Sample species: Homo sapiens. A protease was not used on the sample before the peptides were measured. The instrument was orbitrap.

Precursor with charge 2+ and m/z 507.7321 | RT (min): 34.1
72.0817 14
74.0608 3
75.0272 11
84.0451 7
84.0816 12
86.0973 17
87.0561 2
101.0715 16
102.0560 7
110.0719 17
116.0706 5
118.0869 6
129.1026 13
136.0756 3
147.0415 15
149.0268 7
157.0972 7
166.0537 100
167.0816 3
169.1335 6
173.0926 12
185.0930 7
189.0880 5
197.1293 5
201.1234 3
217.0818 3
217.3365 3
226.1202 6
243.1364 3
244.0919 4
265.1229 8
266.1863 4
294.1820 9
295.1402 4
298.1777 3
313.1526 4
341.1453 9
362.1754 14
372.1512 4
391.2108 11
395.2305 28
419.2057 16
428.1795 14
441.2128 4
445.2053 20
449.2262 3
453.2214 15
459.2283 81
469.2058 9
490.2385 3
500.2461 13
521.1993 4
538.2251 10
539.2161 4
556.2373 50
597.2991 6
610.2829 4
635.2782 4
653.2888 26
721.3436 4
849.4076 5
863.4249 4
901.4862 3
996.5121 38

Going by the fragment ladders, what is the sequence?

Charge 2+ and m/z 507.7321 put the neutral mass of the precursor at 1013.450 Da.

y-ion ladder, read starting at the C-terminus, from H2O plus a proton (19.018):
y1 166.0537: +147.0359 = M(+15.99)
y2 265.1229: +99.0692 = V
y3 362.1754: +97.0525 = P
y4 459.2283: +97.0529 = P
Taking the last y ion from MH+ leaves 555.23 = a gap, not read here

b series, N-terminal end first, starting from the mass of a proton (1.007):
b2 185.0930: +184.0857 = possibly P + S
b3 313.1526: +128.0596 = Q
b4 428.1795: +115.0269 = D
b5 556.2373: +128.0578 = Q
b6 653.2888: +97.0515 = P
b8 849.4076: +196.1188 = possibly P + V
Whole peptide (MH+, less water) minus the last b ion: 147.04 = M(+15.99)

The steps fix [gap 184.0857]QDQPPVM[Oxidation], where a mass stands for residues that they leave open.

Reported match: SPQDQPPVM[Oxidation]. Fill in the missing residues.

Gap 184.0857 -> SP (184.085)
Its calculated mass is 1013.449 Da, and the precursor gives 1013.450.

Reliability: almost certain
Matched peaks:
166.05: y1
265.12: y2
362.18: y3
459.23: y4
185.09: b2
313.15: b3
428.18: b4
556.24: b5
653.29: b6
849.41: b8
102.06: y1-CH4SO
201.12: y2-CH4SO
298.18: y3-CH4SO
395.23: y4-CH4SO
863.42: y8-CH4SO
167.08: b2-H2O
295.14: b3-H2O
538.23: b5-H2O
539.22: b5-NH3
635.28: b6-H2O
157.10: a2
169.13: int. PV-CO
197.13: int. PV
226.12: int. PQ
244.09: int. QD
294.18: int. PPV
341.15: int. PQD
372.15: int. QDQ
469.21: int. PQDQ
72.08: imm(V)
84.05: imm(Q-NH3)
101.07: imm(Q)